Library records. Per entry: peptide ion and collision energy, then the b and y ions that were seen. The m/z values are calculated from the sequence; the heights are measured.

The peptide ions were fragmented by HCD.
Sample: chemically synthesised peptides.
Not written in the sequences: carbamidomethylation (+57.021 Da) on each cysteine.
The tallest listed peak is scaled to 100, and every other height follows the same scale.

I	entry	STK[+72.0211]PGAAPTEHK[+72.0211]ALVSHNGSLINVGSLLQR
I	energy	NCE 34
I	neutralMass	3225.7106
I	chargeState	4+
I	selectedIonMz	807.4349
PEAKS
* mz=886.510 int=100.0 y8
* mz=673.399 int=99.9 y6
* mz=1271.690 int=99.4 y23^2
* mz=946.846 int=93.6 y27^3
* mz=999.595 int=70.0 y9
* mz=389.203 int=54.0 b3
* mz=1256.732 int=51.8 y12
* mz=1370.775 int=40.8 y13
* mz=175.119 int=37.7 y1
* mz=772.468 int=33.0 y7
* mz=797.937 int=26.2 y15^2
* mz=1112.679 int=23.6 y10
* mz=1039.589 int=22.6 y19^2
* mz=754.421 int=18.5 y14^2
* mz=1108.119 int=15.7 y20^2
* mz=1199.711 int=15.5 y11
* mz=848.129 int=13.3 y23^3
//

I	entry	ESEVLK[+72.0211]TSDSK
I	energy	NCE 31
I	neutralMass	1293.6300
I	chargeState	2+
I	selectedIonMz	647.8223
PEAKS
* mz=850.452 int=100.0 y7
* mz=737.368 int=99.0 y6
* mz=537.251 int=82.3 y5
* mz=147.113 int=60.3 y1
* mz=949.520 int=39.9 y8
* mz=436.204 int=38.7 y4
* mz=346.124 int=37.0 b3
* mz=349.172 int=28.6 y3
* mz=217.082 int=28.3 b2
* mz=234.145 int=26.5 y2
* mz=445.193 int=22.6 b4
* mz=1078.563 int=8.8 y9
* mz=558.277 int=8.5 b5
* mz=269.129 int=6.2 y5^2
* mz=425.729 int=5.8 y7^2
* mz=1165.595 int=5.0 y10
* mz=758.393 int=0.8 b6
* mz=475.264 int=0.4 y8^2
//

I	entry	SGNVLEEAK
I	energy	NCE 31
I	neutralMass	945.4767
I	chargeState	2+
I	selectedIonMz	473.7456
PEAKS
* mz=589.319 int=100.0 y5
* mz=147.113 int=63.6 y1
* mz=476.235 int=40.3 y4
* mz=259.104 int=39.6 b3
* mz=145.061 int=39.3 b2
* mz=688.388 int=32.6 y6
* mz=218.150 int=20.5 y2
* mz=347.193 int=13.7 y3
* mz=802.430 int=13.4 y7
* mz=859.452 int=3.6 y8
* mz=600.299 int=0.6 b6
//

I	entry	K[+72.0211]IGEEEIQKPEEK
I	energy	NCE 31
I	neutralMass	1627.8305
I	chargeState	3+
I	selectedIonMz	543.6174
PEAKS
* mz=658.322 int=100.0 y11^2
* mz=502.251 int=57.8 y4
* mz=758.404 int=35.2 y6
* mz=276.155 int=33.3 y2
* mz=147.113 int=33.3 y1
* mz=630.346 int=28.4 y5
* mz=714.864 int=23.3 y12^2
* mz=314.207 int=22.4 b2
* mz=871.488 int=12.6 y7
* mz=758.357 int=11.7 b6
* mz=1000.531 int=9.9 y8
* mz=629.314 int=8.0 b5
* mz=436.248 int=7.8 y7^2
* mz=565.290 int=6.3 y9^2
* mz=371.229 int=3.9 b3
* mz=677.348 int=3.2 b11^2
* mz=871.441 int=2.7 b7
* mz=629.812 int=2.6 y10^2
* mz=1129.573 int=2.4 y9
* mz=379.706 int=2.4 y6^2
* mz=405.198 int=2.1 y3
* mz=500.769 int=1.8 y8^2
* mz=315.676 int=1.3 y5^2
* mz=315.161 int=1.3 b5^2
* mz=999.499 int=0.6 b8
//

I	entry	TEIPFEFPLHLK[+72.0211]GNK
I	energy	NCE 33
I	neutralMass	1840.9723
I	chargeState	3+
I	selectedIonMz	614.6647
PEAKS
* mz=231.098 int=100.0 b2
* mz=978.573 int=42.2 y8
* mz=749.906 int=26.6 y12^2
* mz=489.790 int=15.9 y8^2
* mz=1125.641 int=15.2 y9
* mz=518.293 int=12.9 y4
* mz=147.113 int=12.8 y1
* mz=701.380 int=11.9 y11^2
* mz=631.377 int=11.2 y5
* mz=768.436 int=9.9 y6
* mz=1254.684 int=9.1 y10
* mz=563.324 int=7.1 y9^2
* mz=344.182 int=7.0 b3
* mz=1401.753 int=6.4 y11
* mz=627.846 int=6.0 y10^2
* mz=318.177 int=6.0 y3
* mz=384.722 int=5.0 y6^2
* mz=881.520 int=4.7 y7
* mz=261.156 int=4.5 y2
* mz=806.448 int=2.3 y13^2
//

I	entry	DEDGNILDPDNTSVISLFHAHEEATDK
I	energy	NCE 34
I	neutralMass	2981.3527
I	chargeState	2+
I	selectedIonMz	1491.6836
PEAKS
* mz=644.252 int=100.0 b6
* mz=531.168 int=65.3 b5
* mz=829.369 int=51.6 y7
* mz=1184.533 int=48.1 y10
* mz=900.406 int=43.8 y8
* mz=434.225 int=40.5 y4
* mz=1037.465 int=38.5 y9
* mz=692.310 int=35.8 y6
* mz=360.104 int=34.6 b3
* mz=245.077 int=34.3 b2
* mz=757.336 int=22.5 b7
* mz=363.187 int=21.0 y3
* mz=262.140 int=19.7 y2
* mz=563.267 int=17.9 y5
* mz=147.113 int=15.9 y1
//

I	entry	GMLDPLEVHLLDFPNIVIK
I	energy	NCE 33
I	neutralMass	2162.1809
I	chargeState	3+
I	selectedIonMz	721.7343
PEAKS
* mz=189.069 int=100.0 b2
* mz=874.011 int=55.5 y15^2
* mz=1058.625 int=54.5 y9
* mz=1308.767 int=47.6 y11
* mz=1171.708 int=44.7 y10
* mz=830.513 int=42.1 y7
* mz=260.197 int=39.3 y2
* mz=945.540 int=37.9 y8
* mz=683.445 int=37.6 y6
* mz=147.113 int=26.9 y1
* mz=359.265 int=23.9 y3
* mz=654.887 int=22.0 y11^2
* mz=302.153 int=15.6 b3
* mz=931.525 int=14.3 y16^2
* mz=417.180 int=10.8 b4
* mz=1407.836 int=9.9 y12
* mz=825.485 int=9.3 y14^2
* mz=472.349 int=6.8 y4
* mz=768.943 int=6.1 y13^2
* mz=988.067 int=6.1 y17^2
* mz=1536.878 int=5.4 y13
* mz=704.422 int=4.8 y12^2
* mz=586.392 int=4.4 y5
* mz=627.317 int=2.0 b6
* mz=342.226 int=1.9 y6^2
* mz=855.428 int=1.7 b8
* mz=1649.963 int=1.7 y14
//

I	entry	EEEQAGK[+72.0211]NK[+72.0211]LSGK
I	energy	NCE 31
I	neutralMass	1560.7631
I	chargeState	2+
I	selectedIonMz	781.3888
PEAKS
* mz=975.547 int=100.0 y8
* mz=291.166 int=85.4 y3
* mz=718.409 int=73.0 y6
* mz=1046.584 int=56.5 y9
* mz=204.134 int=40.6 y2
* mz=404.250 int=35.0 y4
* mz=259.092 int=30.5 b2
* mz=147.113 int=28.5 y1
* mz=604.366 int=18.8 y5
* mz=1174.643 int=11.8 y10
* mz=587.231 int=11.1 b5
* mz=388.135 int=10.6 b3
* mz=1303.685 int=6.6 y11
* mz=587.825 int=6.1 y10^2
* mz=459.766 int=5.9 y7^2
* mz=918.525 int=5.4 y7
* mz=844.368 int=4.8 b7
* mz=488.277 int=4.1 y8^2
//

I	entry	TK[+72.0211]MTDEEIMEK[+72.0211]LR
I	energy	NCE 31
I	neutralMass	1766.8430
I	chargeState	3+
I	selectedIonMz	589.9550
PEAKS
* mz=617.362 int=100.0 y4
* mz=748.402 int=57.3 y5
* mz=175.119 int=50.2 y1
* mz=488.319 int=49.6 y3
* mz=302.171 int=21.5 b2
* mz=433.212 int=17.7 b3
* mz=907.371 int=17.5 b7
* mz=861.486 int=17.3 y6
* mz=288.203 int=15.6 y2
* mz=649.286 int=9.5 b5
* mz=778.329 int=9.1 b6
* mz=431.247 int=6.6 y6^2
* mz=990.529 int=4.8 y7
* mz=1020.455 int=2.5 b8
* mz=374.705 int=2.3 y5^2
* mz=510.731 int=1.3 b8^2
* mz=617.803 int=0.7 y9^2
* mz=309.184 int=0.4 y4^2
//

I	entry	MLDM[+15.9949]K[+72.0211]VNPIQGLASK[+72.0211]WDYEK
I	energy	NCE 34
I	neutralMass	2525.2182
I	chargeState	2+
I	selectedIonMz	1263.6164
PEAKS
* mz=360.159 int=100.0 b3
* mz=1606.811 int=98.1 y13
* mz=1027.473 int=97.1 y7
* mz=554.246 int=95.2 y4
* mz=740.325 int=80.3 y5
* mz=439.219 int=76.5 y3
* mz=1268.616 int=76.1 y10
* mz=147.113 int=73.1 y1
* mz=707.310 int=61.1 b5
* mz=1098.510 int=58.3 y8
* mz=806.379 int=57.2 b6
* mz=507.194 int=52.9 b4
* mz=245.132 int=42.3 b2
* mz=940.441 int=40.0 y6
* mz=276.155 int=37.5 y2
//

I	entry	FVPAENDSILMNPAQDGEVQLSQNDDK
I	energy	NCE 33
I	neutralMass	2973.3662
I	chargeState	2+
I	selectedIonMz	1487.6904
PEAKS
* mz=706.300 int=100.0 y6
* mz=819.384 int=67.6 y7
* mz=1232.575 int=56.2 y11
* mz=1643.751 int=52.6 y15
* mz=491.210 int=44.6 y4
* mz=947.443 int=37.9 y8
* mz=1046.511 int=34.2 y9
* mz=1627.778 int=32.8 b15
* mz=262.140 int=22.8 y2
* mz=619.268 int=22.1 y5
//